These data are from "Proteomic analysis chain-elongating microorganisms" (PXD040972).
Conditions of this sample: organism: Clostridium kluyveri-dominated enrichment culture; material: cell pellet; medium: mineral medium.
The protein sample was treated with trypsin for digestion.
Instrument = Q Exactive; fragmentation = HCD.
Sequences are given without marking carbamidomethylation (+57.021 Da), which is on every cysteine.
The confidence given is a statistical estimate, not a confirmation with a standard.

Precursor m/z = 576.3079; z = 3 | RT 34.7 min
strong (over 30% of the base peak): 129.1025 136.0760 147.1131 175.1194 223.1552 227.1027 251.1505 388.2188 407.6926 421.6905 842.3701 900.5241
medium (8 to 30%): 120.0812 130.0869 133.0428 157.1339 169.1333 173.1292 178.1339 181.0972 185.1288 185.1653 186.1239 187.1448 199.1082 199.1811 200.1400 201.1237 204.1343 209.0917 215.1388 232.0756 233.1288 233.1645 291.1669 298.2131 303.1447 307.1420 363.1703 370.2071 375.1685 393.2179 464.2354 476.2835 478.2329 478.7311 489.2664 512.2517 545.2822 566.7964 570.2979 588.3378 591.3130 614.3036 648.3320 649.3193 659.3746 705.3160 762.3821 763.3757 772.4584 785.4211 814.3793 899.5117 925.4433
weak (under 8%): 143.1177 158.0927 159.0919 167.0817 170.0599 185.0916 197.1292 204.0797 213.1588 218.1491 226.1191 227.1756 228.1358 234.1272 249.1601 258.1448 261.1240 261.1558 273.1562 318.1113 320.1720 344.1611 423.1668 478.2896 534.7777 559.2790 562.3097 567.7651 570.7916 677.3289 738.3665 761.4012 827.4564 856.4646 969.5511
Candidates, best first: {"YRPQCHIIAVTPSGK": "99%"}
Precursor error: +2.0 ppm
What each peak is: y1-H2O 129.1025; y1-NH3 130.0869; immonium C(cam) 133.0428; immonium Y 136.0760; y1 147.1131; y2-H2O 186.1239; y2 204.1343; y3-H2O 273.1562; y3 291.1669; int IIA 298.2131; b2-NH3 303.1447; b2 320.1720; b5-H2O^2+ 344.1611; y4-H2O 370.2071; y4 388.2188; b6^2+ 421.6905; b7^2+ 478.2329; b7^2+ isotope 478.7311; y5 489.2664; b8^2+ 534.7777; b4 545.2822; b9^2+ 570.2979; y6 588.3378; y7 659.3746; b5 705.3160; y8 772.4584; a6 814.3793; b6 842.3701